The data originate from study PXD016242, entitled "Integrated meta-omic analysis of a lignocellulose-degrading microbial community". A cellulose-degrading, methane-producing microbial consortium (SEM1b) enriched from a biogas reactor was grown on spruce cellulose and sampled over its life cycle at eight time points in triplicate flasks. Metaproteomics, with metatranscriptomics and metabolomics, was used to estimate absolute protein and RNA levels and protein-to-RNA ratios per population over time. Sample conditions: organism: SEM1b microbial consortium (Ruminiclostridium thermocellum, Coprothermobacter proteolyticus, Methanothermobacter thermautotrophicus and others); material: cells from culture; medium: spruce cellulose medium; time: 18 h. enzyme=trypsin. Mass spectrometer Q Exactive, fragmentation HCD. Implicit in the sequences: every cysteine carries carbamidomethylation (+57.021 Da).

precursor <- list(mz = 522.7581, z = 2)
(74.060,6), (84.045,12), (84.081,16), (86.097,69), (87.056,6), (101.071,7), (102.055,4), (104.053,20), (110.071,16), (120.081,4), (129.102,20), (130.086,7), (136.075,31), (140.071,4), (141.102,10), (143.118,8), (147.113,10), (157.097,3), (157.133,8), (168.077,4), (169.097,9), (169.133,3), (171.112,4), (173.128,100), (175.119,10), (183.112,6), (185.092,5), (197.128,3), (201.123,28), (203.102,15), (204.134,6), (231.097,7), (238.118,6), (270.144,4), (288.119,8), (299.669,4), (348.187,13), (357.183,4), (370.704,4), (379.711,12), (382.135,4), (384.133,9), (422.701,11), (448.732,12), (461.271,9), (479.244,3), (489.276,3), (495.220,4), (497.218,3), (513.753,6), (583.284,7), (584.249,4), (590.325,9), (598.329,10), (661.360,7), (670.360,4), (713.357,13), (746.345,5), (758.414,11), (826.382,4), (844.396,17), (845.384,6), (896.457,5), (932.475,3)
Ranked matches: {"SLMDHLGSGK": "99%"}
Formula: C43H73N13O15S
Mass error: -5.1 ppm
Bonds covered: 8 of 9
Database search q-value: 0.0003
Taxon: Acetivibrio thermocellus
Order not shown by the fragments: G7-S8
Peaks accounted for:
(74.060,6) [unassigned], (84.045,12) [unassigned], (84.081,16) [imm(K-NH3)], (86.097,69) [imm(L/I)], (87.056,6) [unassigned], (101.071,7) [unassigned], (102.055,4) [unassigned], (104.053,20) [imm(M)], (110.071,16) [imm(H)], (120.081,4) [unassigned], (129.102,20) [y1-H2O], (130.086,7) [y1-NH3], (136.075,31) [unassigned], (140.071,4) [unassigned], (141.102,10) [unassigned], (143.118,8) [int LG-CO], (147.113,10) [y1], (157.097,3) [unassigned], (157.133,8) [unassigned], (168.077,4) [unassigned], (169.097,9) [unassigned], (169.133,3) [unassigned], (171.112,4) [int LG], (173.128,100) [a2], (175.119,10) [unassigned], (183.112,6) [b2-H2O], (185.092,5) [unassigned], (197.128,3) [unassigned], (201.123,28) [b2], (203.102,15) [unassigned], (204.134,6) [y2], (231.097,7) [unassigned], (238.118,6) [unassigned], (270.144,4) [unassigned], (288.119,8) [unassigned], (299.669,4) [y6++], (348.187,13) [y4], (357.183,4) [y7++], (370.704,4) [unassigned], (379.711,12) [unassigned], (382.135,4) [unassigned], (384.133,9) [int MDH], (422.701,11) [y8++], (448.732,12) [unassigned], (461.271,9) [y5], (479.244,3) [y9++], (489.276,3) [unassigned], (495.220,4) [unassigned], (497.218,3) [int LMDH], (513.753,6) [parent-H2O++], (583.284,7) [unassigned], (584.249,4) [b5], (590.325,9) [unassigned], (598.329,10) [y6], (661.360,7) [unassigned], (670.360,4) [unassigned], (713.357,13) [y7], (746.345,5) [unassigned], (758.414,11) [unassigned], (826.382,4) [y8-H2O], (844.396,17) [y8], (845.384,6) [unassigned], (896.457,5) [unassigned], (932.475,3) [unassigned]
Looks chimeric with: LSSPATLNSR, charge 2, m/z 523.28; its peaks: 175.119 y1, 489.276 y4, 590.325 y5, 661.360 y6, 758.414 y7, 932.475 y9